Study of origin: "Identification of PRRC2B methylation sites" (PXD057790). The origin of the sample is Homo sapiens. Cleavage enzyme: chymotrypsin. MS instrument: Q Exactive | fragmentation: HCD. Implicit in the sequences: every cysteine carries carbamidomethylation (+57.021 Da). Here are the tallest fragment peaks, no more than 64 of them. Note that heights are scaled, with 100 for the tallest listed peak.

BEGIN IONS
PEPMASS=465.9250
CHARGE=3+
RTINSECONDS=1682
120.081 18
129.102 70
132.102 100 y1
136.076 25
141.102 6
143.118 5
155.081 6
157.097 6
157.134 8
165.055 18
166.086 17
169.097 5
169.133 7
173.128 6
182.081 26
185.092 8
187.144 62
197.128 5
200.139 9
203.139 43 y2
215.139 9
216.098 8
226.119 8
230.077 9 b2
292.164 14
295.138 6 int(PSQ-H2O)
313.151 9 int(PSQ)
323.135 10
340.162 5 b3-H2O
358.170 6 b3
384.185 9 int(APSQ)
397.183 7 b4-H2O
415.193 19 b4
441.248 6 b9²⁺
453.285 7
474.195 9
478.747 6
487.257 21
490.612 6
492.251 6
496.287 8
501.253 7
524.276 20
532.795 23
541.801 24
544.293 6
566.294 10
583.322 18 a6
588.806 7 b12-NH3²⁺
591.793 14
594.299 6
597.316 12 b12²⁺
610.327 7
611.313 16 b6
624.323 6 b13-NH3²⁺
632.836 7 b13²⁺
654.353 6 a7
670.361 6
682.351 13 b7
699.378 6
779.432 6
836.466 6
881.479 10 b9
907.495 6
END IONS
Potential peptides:
1) DNKGPVAKAPSQAL - 99%
PTMs: none; Theoretical neutral mass: 1394.7518 Da; Mass error: +1.0 ppm; Explained intensity: 36%; Bond coverage: 8 of 13; Source protein: YTH domain-containing family protein 2 (YTHDF2, Q9Y5A9); Position in protein: 279-292; Species: Homo sapiens; Measured neutral mass: 1394.753 Da